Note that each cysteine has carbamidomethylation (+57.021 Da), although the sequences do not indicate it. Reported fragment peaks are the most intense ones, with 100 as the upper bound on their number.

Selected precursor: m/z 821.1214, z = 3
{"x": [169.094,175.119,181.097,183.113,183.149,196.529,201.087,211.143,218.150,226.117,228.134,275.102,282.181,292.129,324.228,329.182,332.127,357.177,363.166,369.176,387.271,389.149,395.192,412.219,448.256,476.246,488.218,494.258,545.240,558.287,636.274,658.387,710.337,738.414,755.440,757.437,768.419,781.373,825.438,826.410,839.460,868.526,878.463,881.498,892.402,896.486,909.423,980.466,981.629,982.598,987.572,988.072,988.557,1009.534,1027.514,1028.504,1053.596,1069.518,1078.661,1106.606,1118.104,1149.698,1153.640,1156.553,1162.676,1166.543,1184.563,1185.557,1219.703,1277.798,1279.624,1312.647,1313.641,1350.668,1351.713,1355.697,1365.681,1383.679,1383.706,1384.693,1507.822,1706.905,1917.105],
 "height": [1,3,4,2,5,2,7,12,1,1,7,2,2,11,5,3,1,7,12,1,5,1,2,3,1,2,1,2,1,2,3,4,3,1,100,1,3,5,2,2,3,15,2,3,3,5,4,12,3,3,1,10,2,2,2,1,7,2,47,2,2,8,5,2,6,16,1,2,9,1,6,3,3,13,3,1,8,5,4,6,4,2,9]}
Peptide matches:
#1 GVAEMGPALKDDKAPLLPGVDIVR, 99%
Modified residues: none
Elemental formula: C109H185N29O33S
Calculated mass: 2460.3410 Da
Explained intensity: 62%
Backbone bonds with an ion: 14 of 23
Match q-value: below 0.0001
Protein match: Malic enzyme (SMACR_00563, A0A8S9A138)
Species: Sordaria macrospora
Order not shown by the fragments: G1-A3, P7-L9, K10-D11, P15-L16, G19-D21, I22-V23
Interpreted peaks:
  755.440 y7
  1078.661 y10
  1166.543 b12-H2O
  868.526 y8
  211.143 internal PL
  1917.105 y18
  1365.681 b14-H2O
  1149.698 y11
  228.134 b3
  201.087 internal AE
  357.177 b4
  387.271 y3
  183.149 internal PL-CO
  324.228 internal PLL
  1383.706 b14
  658.387 y6
  175.119 y1
  412.219 internal DKAP
  1313.641 b13 M+1
  329.182 a4
  1312.647 b13
  826.410 b9
  282.181 internal PAL
  1706.905 b17
  1185.557 b12 M+1
  1069.518 b11
  1184.563 b12
  1355.697 a14
  987.572 y19++
  545.240 b6
  369.176 internal PGVD
  488.218 b5
  226.117 internal GPA
  389.149 internal AEMG
  332.127 internal AEM
  1277.798 y12
  738.414 y7-NH3
Likely also present: YQALWAQASEFEAK, 2+, precursor 821.40. Ions: y2 218.150, b2 292.129, b3 363.166, y4 494.258, y6 710.337, y7 781.373, y9 980.466, y11 1279.624, y12 1350.668

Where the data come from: This one is from Sordaria macrospora. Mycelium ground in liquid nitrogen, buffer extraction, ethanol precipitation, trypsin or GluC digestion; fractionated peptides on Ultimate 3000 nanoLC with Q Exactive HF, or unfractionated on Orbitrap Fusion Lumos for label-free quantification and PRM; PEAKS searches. Recorded for this sample: strain: R19027 (wild type); genotype: wild type; genome: PRJNA391581; material: mycelium; time: 7 days; medium: BMM liquid medium; method: trypsin digestion, pH 8. Peptides were produced with trypsin as the protease.